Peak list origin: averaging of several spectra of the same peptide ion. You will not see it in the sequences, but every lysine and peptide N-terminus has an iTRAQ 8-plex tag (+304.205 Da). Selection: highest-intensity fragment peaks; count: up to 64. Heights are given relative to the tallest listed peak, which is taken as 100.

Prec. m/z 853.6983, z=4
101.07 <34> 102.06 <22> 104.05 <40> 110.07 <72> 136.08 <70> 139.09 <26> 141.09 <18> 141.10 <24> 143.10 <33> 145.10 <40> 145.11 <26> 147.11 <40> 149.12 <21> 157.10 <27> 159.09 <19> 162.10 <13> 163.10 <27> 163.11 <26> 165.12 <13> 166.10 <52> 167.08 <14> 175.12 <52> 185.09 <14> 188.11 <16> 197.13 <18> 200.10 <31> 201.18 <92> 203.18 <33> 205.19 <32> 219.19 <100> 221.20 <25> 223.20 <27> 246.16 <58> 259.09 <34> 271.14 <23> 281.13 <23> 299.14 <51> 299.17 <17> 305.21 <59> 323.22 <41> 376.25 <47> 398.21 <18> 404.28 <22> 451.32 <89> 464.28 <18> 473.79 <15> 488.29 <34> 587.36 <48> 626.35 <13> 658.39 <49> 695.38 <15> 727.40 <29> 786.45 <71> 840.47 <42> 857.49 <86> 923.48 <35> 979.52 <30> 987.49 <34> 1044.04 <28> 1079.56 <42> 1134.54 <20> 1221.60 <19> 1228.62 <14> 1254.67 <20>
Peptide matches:
1) ASYTMEFLKYDEAPSNVAQAVIEAR (very strong)
Mods: only the fixed ones
Chemical formula: C138[13C]14H239N37[15N]2O47S
Monoisotopic mass: 3410.7642 Da
Explained intensity: 48%
Protein match: Elongation factor G (fusA, P0A6M8)
Location: 678-702
Residues the ladder does not order: S2-Y3, M5-E6, L8-K9, Y10-D11, P14-N16, I22-E23
Fragment matches: y1+ 175.12, y2+ 246.16, y4+ 488.29, y5+ 587.36, y6+ 658.39, y7+ 786.45, y8+ 857.49, y12+ 1254.67, b1+ 376.25, b3+ 626.35, b4+ 727.40, b6+ 987.49, b7+ 1134.54, b9++ 840.47, b11++ 979.52, b12++ 1044.04, b13++ 1079.56, b16++ 1228.62, int. AQA 271.14, int. PSN-H2O 281.13, int. PSN 299.14, int. VAQ 299.17, int. PSNV 398.21, imm. Q 101.07, imm. E 102.06, imm. M 104.05, imm. Y 136.08, intact tag 305.21

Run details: Species: Escherichia coli. Method used for fragmentation: HCD.